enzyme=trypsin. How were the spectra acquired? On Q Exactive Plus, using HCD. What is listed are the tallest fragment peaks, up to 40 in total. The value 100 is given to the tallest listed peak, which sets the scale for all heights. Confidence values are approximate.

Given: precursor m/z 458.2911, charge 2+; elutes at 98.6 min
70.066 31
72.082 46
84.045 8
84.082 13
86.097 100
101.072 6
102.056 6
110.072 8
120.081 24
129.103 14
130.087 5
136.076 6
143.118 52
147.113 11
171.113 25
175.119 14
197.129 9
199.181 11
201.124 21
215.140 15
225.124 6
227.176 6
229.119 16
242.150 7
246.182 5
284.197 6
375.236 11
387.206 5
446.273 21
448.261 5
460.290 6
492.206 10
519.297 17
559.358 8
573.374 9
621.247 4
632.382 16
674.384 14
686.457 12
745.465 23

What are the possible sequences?
AVLLAMAVK [0.99]

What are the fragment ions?
y1 147.113; y2 246.182; y4 448.261; y5 519.297; y6 632.382; y7 745.465; b2 171.113; b3 284.197; y1-H2O 129.103; y1-NH3 130.087; a2 143.118; int LL-CO 199.181; int LL 227.176; int LAMA 387.206; immonium V 72.082; immonium K-NH3 84.082; immonium L/I 86.097

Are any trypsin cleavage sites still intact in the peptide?
No missed cleavages.

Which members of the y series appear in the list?
y1, y2, y4, y5, y6 and y7.

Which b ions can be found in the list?
b2 and b3.